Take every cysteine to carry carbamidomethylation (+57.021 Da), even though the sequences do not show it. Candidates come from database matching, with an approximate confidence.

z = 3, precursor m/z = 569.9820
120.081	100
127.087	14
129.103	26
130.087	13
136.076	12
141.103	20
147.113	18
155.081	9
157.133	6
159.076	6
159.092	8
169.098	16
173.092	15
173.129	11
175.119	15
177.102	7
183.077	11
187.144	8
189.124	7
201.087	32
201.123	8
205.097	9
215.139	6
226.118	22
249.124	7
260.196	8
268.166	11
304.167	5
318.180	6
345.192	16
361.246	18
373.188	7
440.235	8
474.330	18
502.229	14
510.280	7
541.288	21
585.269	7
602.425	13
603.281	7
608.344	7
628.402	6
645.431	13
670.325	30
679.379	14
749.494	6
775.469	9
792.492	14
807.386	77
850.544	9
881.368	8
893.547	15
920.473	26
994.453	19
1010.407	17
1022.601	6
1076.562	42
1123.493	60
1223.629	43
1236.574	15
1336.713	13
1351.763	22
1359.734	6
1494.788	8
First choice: EAIPAGFETFK[+43.0058]LTLK (90%)
Modified residues: carbamylation on K11
Formula: C80H126N18O23
Precursor mass error: -0.1 ppm
Matched intensity: 35%
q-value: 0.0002
Residues the ladder does not order: E1-A2, I3-E8
Fragment assignments:
- imm. F, 120.081
- y1-H2O, 129.103
- y1-NH3, 130.087
- y1, 147.113
- a2, 173.092
- b2-H2O, 183.077
- b2, 201.087
- int. PAG, 226.118
- y2, 260.196
- y3, 361.246
- int. PAGF, 373.188
- y4, 474.330
- int. PAGFE, 502.229
- int. PAGFET, 603.281
- y5-NH3, 628.402
- y5, 645.431
- y6-NH3, 775.469
- y6, 792.492
- y7, 893.547

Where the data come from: Taxonomy: Enterobacter cloacae. Experimental condition: strain: ATCC 23355; material: cell lysate; extract: streptavidin enrichment of click-labelled proteins. The proteins were cleaved with trypsin. Tandem mass spectra were obtained on Q Exactive Plus. Charge deconvolution was applied to those fragments whose charge was readable.